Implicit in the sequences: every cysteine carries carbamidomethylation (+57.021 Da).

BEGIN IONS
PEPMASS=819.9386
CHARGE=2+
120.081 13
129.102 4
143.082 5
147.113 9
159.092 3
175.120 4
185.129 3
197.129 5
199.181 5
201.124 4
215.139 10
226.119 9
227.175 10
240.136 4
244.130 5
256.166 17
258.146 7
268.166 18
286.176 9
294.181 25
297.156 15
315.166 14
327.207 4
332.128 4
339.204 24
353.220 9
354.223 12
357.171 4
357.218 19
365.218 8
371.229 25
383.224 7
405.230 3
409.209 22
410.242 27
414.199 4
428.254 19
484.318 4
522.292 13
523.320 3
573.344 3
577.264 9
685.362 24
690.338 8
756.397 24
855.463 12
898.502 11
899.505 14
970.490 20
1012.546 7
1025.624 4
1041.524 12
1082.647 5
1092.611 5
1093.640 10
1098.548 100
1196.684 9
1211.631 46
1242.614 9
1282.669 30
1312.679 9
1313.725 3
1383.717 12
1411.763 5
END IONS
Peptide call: AALTALGADVAYIDFK
Certainty: very strong, 99%
Lower-ranked matches: none in contention
Monoisotopic mass: 1637.8665 Da; Mass error: -2.3 ppm; Share of listed intensity explained: 63%; Protein: La protein homolog (LOC113506909, A0A7E5WXI8); Observed mass: 1637.863 Da
Fragment assignments: Imm-F at 120.081; y1-H2O at 129.102; b2 at 143.082; y1 at 147.113; int(AL) at 185.129; int(LT-H2O) at 197.129; int(LT) at 215.139; b3 at 256.166; int(ALT-H2O) at 268.166; int(ALT) at 286.176; y2 at 294.181; b4-H2O at 339.204; y3 at 409.209; b5-H2O at 410.242; b5 at 428.254; y4 at 522.292; b6-H2O at 523.320; y5 at 685.362; y6 at 756.397; y7 at 855.463; y8 at 970.490; y9 at 1041.524; y10 at 1098.548; y11 at 1211.631; y12 at 1282.669; y13 at 1383.717

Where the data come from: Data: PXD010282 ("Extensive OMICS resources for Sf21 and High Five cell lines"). Organisms in this study: Spodoptera frugiperda and Trichoplusia ni. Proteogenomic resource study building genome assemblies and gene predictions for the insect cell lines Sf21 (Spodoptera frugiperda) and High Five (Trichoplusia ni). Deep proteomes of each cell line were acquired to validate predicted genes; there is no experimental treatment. Experimental condition: strain: High Five; material: cells; extract: tryptic peptides, high pH reversed-phase prefractionated; method: MaxQuant Andromeda peak list, HCD FTMS. Enzyme used for proteolysis: trypsin. Fragment peaks have been charge-reduced to 1+ wherever their charge could be determined.